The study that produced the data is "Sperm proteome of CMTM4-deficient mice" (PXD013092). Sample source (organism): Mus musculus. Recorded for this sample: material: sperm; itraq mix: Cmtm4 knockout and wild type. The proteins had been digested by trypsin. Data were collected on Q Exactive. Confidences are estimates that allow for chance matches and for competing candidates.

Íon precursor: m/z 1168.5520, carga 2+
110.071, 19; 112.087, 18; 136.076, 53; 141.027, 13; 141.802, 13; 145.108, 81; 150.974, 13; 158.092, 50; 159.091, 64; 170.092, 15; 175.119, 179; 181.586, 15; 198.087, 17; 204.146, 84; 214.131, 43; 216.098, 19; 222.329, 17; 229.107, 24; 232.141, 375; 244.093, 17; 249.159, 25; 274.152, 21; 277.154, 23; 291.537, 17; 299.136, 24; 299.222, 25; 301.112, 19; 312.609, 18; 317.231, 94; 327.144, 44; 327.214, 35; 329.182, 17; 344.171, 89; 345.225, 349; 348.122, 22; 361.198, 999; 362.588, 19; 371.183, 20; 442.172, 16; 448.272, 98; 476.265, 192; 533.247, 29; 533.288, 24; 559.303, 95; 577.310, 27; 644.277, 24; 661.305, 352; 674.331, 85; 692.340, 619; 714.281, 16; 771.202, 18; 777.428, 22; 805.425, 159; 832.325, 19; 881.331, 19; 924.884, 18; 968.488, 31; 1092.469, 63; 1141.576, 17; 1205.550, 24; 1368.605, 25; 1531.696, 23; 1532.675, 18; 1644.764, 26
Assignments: 175.119 is y1; 361.198 is y2; 533.247 is y4; 661.305 is y6; 1092.469 is y10; 1205.550 is y11; 1368.605 is y12; 1644.764 is y14; 232.141 is b1; 345.225 is b2; 476.265 is b3; 577.310 is b4; 692.340 is b5; 805.425 is b6; 968.488 is b7; 158.092 is y1-NH3; 344.171 is y2-NH3; 644.277 is y6-NH3; 327.214 is b2-H2O; 559.303 is b4-H2O; 674.331 is b5-H2O; 204.146 is a1; 317.231 is a2; 448.272 is a3; 777.428 is a6; 198.087 is int SQ-H2O; 216.098 is int SQ; 244.093 is int DGA; 249.159 is int LY-CO; 277.154 is int LY; 301.112 is int DGAG; 329.182 is int LSQ; 348.122 is int MTD; 112.087 is immonium R-NH3; 136.076 is immonium Y; 159.091 is immonium W; 145.108 is tag ion
Candidates:
1. [+144.1021]-SIMTDLYYLSQTDGAGDWR: confident, 99%
Molecular formula: C100[13C]3H154N25[15N]O34S
Mass error: -0.8 ppm
Source protein: Alpha-(1,6)-fucosyltransferase (Fut8, Q9WTS2)
Residues: 162-180
Species: Mus musculus
Measured neutral mass: 2335.089 Da